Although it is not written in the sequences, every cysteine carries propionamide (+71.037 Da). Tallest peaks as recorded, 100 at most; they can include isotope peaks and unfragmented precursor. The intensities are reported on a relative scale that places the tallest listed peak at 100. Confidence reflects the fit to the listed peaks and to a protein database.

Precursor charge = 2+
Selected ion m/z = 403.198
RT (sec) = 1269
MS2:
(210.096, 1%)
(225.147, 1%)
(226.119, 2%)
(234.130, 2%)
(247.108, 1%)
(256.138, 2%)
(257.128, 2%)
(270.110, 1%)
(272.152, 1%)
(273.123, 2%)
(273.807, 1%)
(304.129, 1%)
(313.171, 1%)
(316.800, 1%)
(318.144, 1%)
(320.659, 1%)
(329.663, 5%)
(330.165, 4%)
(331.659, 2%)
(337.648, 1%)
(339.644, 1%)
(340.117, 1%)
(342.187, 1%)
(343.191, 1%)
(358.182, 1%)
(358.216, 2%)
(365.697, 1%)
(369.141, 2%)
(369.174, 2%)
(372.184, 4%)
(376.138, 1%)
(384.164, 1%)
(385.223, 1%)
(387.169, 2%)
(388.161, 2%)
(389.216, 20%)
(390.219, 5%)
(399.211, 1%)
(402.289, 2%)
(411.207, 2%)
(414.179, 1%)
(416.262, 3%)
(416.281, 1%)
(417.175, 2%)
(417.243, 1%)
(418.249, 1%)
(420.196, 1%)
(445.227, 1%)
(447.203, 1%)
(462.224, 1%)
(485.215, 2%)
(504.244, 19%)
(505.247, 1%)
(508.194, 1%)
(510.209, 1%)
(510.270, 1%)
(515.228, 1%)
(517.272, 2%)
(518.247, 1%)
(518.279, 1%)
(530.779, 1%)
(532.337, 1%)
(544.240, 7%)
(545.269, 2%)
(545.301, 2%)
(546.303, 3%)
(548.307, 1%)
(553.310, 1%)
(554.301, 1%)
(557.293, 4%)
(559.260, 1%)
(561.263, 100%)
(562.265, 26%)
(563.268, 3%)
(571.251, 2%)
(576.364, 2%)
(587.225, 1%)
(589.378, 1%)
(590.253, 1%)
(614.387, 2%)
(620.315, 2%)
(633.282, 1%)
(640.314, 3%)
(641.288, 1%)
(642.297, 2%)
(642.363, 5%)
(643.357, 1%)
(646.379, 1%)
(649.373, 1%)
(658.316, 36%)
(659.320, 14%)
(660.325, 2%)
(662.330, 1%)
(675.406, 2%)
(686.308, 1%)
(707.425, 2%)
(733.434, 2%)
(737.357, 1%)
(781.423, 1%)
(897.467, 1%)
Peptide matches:
- FPGDVDR | highly likely
PTMs: none; Chemical formula: C35H52N10O12; Measured neutral mass: 804.381 Da; Peptide ends: one end was not made by the enzyme
Fragment ions:
389.216,y3
504.244,y4
561.263,y5
658.316,y6
329.663,y6++
417.175,b4
273.123,y2-NH3
372.184,y3-NH3
544.240,y5-NH3
640.314,y6-H2O
641.288,y6-NH3
320.659,y6-H2O++
270.110,PGD internal
330.165,y6++ 13C
390.219,y3 13C
505.247,y4 13C
562.265,y5 13C
563.268,y5 13C2
659.320,y6 13C
660.325,y6 13C2

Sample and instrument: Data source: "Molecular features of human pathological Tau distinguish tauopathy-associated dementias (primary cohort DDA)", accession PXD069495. organism=Homo sapiens. The sample: material: cerebral cortex; clinical group: Alzheimer disease; extract: sarkosyl-insoluble fraction. enzyme=trypsin. Instrument used: timsTOF Pro.